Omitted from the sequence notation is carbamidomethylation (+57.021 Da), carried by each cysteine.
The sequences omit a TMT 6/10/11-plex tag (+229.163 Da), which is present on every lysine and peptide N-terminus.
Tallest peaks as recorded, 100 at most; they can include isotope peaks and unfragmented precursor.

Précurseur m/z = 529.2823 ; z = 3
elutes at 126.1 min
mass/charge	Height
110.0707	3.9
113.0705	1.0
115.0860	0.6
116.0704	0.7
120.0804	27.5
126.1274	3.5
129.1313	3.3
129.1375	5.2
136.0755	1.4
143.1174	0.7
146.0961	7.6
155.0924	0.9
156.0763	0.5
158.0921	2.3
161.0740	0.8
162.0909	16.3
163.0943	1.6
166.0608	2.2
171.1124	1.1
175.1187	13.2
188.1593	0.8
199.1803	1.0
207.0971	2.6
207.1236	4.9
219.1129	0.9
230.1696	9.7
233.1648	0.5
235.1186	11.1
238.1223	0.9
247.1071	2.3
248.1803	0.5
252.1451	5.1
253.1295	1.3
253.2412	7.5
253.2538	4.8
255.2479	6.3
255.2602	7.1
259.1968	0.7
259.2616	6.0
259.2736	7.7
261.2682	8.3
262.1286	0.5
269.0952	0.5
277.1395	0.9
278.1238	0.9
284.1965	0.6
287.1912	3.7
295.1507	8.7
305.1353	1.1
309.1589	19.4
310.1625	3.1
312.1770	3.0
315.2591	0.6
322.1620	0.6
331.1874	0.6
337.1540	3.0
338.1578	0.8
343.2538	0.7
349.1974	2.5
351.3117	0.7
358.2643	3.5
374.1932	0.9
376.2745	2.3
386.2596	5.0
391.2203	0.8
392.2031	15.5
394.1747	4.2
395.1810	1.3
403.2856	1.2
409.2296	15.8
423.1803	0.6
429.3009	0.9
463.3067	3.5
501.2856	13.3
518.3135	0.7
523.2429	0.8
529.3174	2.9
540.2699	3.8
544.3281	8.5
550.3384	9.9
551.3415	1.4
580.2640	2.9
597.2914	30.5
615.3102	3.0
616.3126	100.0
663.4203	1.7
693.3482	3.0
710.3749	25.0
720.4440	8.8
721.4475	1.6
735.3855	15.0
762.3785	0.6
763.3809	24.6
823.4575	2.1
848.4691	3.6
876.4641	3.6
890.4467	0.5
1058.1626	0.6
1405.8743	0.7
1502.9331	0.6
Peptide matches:
1. GVDDFIIGMPHR | 99%
Mods: only the fixed ones | Formula: C68[13C]4H113N18[15N]O19S | Theoretical neutral mass: 1584.8285 Da | Precursor error: -2.2 ppm | Bonds covered: 11 of 11 | Protein: 2-oxoglutarate dehydrogenase, mitochondrial (MGAL_10B090584, A0A8B6D0A9) | Precursor neutral mass: 1584.825 Da | Order not fixed by the main ion series: none
Peak assignments: y1 (175.1187) | y2 (312.1770) | y3 (409.2296) | y4 (540.2699) | y5 (597.2914) | y6 (710.3749) | y7 (823.4575) | b1 (287.1912) | b2 (386.2596) | b3 (501.2856) | b4 (616.3126) | b5 (763.3809) | b6 (876.4641) | y1-NH3 (158.0921) | y2-NH3 (295.1507) | y3-H2O (391.2203) | y3-NH3 (392.2031) | y4-NH3 (523.2429) | y4-NH3^2 (262.1286) | y5-NH3 (580.2640) | y6-NH3 (693.3482) | a1 (259.1968) | a2 (358.2643) | a5 (735.3855) | a6 (848.4691) | int(IG-CO) (143.1174) | int(IG) (171.1124) | int(PH-CO) (207.1236) | int(PH) (235.1186) | int(IIG) (284.1965) | int(GMPH) (423.1803) | H immonium (110.0707) | F immonium (120.0804) | tag ion (230.1696) | reporter ion (126.1274) | reporter ion (129.1313) | reporter ion (129.1375)

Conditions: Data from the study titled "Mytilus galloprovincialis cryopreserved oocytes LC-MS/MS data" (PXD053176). The sample was taken from Mytilus galloprovincialis. Digest: trypsin. The spectra were recorded on LTQ Orbitrap Elite.